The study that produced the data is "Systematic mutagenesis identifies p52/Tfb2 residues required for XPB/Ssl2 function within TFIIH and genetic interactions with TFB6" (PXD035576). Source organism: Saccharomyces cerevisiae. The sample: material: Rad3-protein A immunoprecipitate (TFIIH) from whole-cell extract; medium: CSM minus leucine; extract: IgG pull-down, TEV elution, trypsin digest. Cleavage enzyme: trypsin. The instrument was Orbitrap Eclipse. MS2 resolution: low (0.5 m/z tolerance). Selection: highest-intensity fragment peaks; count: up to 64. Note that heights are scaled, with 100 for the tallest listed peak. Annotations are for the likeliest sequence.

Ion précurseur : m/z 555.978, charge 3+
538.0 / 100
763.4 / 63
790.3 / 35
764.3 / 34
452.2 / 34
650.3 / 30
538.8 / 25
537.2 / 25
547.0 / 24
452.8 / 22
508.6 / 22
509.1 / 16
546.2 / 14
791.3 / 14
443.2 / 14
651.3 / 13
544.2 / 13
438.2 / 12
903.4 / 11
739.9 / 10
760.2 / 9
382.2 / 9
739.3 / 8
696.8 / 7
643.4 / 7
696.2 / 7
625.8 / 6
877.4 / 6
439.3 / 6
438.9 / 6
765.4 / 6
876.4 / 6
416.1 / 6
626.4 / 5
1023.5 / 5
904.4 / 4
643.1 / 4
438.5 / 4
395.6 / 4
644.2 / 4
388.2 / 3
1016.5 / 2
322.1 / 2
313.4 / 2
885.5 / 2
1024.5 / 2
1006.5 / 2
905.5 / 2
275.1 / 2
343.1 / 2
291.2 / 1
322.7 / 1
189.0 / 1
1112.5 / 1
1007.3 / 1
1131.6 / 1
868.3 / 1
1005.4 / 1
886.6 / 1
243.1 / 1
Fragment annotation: y2+ at 275.1; y3+ at 388.2; y5+ at 650.3; y6+ at 763.4; y6++ at 382.2; y7+ at 876.4; y7++ at 438.9; y8+ at 1023.5; y10++ at 625.8; y12++ at 739.9; b4+ at 416.1; b6+ at 643.4; b6++ at 322.1; b7+ at 790.3; b7++ at 395.6; b8+ at 903.4; b8++ at 452.2; b9+ at 1016.5; b9++ at 508.6; b10+ at 1131.6; b12++ at 696.8; b13++ at 760.2; b8-H2O++ at 443.2; b6+ isotope at 644.2; y5+ isotope at 651.3; y6+ isotope at 764.3; b7+ isotope at 791.3; b8+ isotope at 904.4; y8+ isotope at 1024.5
Proposed sequence: STQVVQFILDFLQK, probability 98%
Chemical formula: C78H124N18O22
Intensity explained: 53%
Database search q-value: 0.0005
Observed mass: 1664.912 Da
Stretches of unproven order: S1-T2, Q3-V4, V5-Q6